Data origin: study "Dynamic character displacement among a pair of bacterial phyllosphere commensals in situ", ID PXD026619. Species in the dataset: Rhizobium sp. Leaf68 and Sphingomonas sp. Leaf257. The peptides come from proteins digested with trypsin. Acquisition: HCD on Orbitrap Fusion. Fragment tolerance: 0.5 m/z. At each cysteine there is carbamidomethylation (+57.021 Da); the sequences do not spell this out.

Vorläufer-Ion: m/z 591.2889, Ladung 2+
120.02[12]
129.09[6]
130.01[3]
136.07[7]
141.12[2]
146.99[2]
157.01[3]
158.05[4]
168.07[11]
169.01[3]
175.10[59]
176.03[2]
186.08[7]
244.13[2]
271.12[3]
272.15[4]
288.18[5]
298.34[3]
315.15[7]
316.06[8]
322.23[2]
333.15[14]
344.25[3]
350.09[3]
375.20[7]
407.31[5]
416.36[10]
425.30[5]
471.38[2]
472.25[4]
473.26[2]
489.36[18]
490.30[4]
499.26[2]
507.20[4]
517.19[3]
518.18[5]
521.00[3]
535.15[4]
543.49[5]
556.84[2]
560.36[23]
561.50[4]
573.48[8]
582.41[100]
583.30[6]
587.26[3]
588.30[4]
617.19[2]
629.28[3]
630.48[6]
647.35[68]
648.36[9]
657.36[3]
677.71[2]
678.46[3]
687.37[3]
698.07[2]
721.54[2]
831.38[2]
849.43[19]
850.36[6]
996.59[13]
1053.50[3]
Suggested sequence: QGFWSSNSLR (99%)
Modifications: none
Elemental formula: C52H76N16O16
Precursor error: +0.6 ppm
Matched intensity: 57%
Backbone bonds with an ion: 7 of 9
Assignments: 175.10 -> y(1), 288.18 -> y(2), 375.20 -> y(3), 489.36 -> y(4), 849.43 -> y(7), 425.30 -> y(7)^2, 996.59 -> y(8), 1053.50 -> y(9), 186.08 -> b(2), 333.15 -> b(3), 472.25 -> y(4)-NH3, 831.38 -> y(7)-H2O, 416.36 -> y(7)-H2O^2, 168.07 -> b(2)-H2O, 315.15 -> b(3)-H2O, 316.06 -> b(3)-NH3, 588.30 -> b(5)-H2O, 582.41 -> precursor-H2O^2, 120.02 -> Imm-F, 490.30 -> y(4) 13C, 850.36 -> y(7) 13C